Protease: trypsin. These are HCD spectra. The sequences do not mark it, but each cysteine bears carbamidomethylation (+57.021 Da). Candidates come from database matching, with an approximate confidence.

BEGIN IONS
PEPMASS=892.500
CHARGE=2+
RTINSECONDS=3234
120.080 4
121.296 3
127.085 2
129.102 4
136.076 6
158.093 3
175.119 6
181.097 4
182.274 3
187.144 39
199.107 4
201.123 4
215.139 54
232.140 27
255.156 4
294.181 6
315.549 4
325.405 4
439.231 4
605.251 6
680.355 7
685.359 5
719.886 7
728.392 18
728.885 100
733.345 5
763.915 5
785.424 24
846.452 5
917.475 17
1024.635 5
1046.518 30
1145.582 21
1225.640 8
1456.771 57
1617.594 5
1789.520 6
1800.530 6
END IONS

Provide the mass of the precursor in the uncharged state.
Subtract 1.00728 from the m/z and multiply the result by 2: 1782.985 Da.

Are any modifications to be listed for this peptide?
Yes, it has deamidation on Q13.

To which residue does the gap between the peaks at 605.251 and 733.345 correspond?
For a gap of 128.094, the match is lysine (K), with residue mass 128.095.

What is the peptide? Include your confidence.
TIIPTLVEAIKEQ(deam)DGR [probable]

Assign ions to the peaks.
  175.119 y1
  232.140 y2
  605.251 y5
  733.345 y6
  917.475 y8
  1046.518 y9
  1145.582 y10
  680.355 y12(2+)
  1456.771 y13
  728.885 y13(2+)
  785.424 y14(2+)
  215.139 b2
  158.093 y1-17
  719.886 y13-18(2+)
  187.144 a2
  181.097 internal PT-18
  199.107 internal PT

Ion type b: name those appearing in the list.
b2.